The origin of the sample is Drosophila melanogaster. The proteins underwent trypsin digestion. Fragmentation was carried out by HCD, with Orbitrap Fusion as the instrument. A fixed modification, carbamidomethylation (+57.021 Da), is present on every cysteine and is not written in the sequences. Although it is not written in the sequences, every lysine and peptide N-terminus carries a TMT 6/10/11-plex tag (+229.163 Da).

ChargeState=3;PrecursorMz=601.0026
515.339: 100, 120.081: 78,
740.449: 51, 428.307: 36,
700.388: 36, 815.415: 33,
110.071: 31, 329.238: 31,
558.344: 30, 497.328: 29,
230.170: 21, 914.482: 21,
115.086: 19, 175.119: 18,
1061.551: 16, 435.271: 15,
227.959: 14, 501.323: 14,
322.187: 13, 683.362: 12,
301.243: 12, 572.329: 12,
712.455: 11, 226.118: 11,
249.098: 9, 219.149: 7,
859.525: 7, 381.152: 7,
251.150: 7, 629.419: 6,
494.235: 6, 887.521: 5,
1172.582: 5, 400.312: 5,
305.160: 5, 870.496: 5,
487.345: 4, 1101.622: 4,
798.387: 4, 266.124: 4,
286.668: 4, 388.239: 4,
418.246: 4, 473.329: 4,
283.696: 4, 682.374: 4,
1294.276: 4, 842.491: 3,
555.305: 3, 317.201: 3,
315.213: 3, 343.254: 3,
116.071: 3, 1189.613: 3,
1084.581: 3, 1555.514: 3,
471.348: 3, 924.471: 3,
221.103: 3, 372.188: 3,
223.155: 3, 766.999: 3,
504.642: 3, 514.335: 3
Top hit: VVSPQFVDQHLFR
Match probability: 0.99
Next best: none
Modifications: only the fixed ones | Calculated monoisotopic mass: 1799.9885 Da | Error: -1.4 ppm | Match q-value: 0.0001 | Protein: Chorion protein S36 (Cp36, P07182) | Protein positions: 124-136 | Species: Drosophila melanogaster | Neutral mass: 1799.986 Da | Order not shown by the fragments: none
Ion assignments: 515.339 b3; 120.081 immonium F; 740.449 b5; 428.307 b2; 700.388 y5; 815.415 y6; 110.071 immonium H; 329.238 b1; 497.328 b3-H2O; 230.170 intact tag; 914.482 y7; 175.119 y1; 1061.551 y8; 435.271 y3; 322.187 y2; 683.362 y5-NH3; 301.243 a1; 572.329 y4; 712.455 a5; 226.118 internal-PQ; 859.525 a6; 381.152 internal-DQH; 251.150 internal-HL; 494.235 internal-DQHL; 887.521 b6; 1172.582 y9-NH3; 400.312 a2; 305.160 y2-NH3; 870.496 b6-NH3; 487.345 a3; 1101.622 b8; 798.387 y6-NH3; 266.124 internal-QH; 286.668 y4²⁺; 418.246 y3-NH3; 555.305 y4-NH3; 1189.613 y9; 1084.581 b8-NH3; 223.155 internal-HL-CO